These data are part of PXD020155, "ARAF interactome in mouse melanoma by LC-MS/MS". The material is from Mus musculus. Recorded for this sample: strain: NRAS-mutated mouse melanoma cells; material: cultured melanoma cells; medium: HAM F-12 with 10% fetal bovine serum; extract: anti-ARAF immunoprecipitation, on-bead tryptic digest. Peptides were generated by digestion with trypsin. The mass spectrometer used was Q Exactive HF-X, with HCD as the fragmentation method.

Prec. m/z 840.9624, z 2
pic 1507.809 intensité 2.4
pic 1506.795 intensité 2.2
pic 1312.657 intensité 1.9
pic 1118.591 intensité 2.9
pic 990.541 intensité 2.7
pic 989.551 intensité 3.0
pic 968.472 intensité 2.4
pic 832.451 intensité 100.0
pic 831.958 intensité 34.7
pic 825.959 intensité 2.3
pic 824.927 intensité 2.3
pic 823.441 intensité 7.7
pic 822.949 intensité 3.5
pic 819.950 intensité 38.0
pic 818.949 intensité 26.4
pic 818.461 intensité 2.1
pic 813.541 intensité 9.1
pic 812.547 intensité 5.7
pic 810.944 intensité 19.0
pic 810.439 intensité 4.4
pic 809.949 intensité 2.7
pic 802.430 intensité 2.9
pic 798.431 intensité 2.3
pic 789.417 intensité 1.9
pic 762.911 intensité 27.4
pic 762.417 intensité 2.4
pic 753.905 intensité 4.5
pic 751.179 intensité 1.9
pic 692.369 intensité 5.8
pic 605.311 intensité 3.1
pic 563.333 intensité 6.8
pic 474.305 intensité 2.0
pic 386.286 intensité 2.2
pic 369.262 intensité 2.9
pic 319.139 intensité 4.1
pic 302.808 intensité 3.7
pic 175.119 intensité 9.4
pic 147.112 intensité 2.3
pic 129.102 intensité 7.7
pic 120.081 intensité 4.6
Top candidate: LVRSTRFEEFLQR (0.90)
Modified residues: none
Calculated mass: 1679.9107 Da
Error: -0.3 ppm
Intensity explained: 49%
Cleavages seen: 5 of 12
Protein's organism: Mus musculus
Residues the ladder does not order: L1-R3, S4-R6, F7-E8, F10-Q12
Assigned peaks: 175.119 (y1 +R), 563.333 (y4 +FLQ), 692.369 (y5 +E), 968.472 (y7 +FE), 1312.657 (y10 +STR), 369.262 (b3 +LVR), 989.551 (b8), 1118.591 (b9 +E), 1506.795 (b12 +FLQ), 753.905 (b12^2+), 831.958 (precursor-H2O^2+), 832.451 (precursor-NH3^2+), 120.081 (immonium F), 1507.809 (b12 iso1)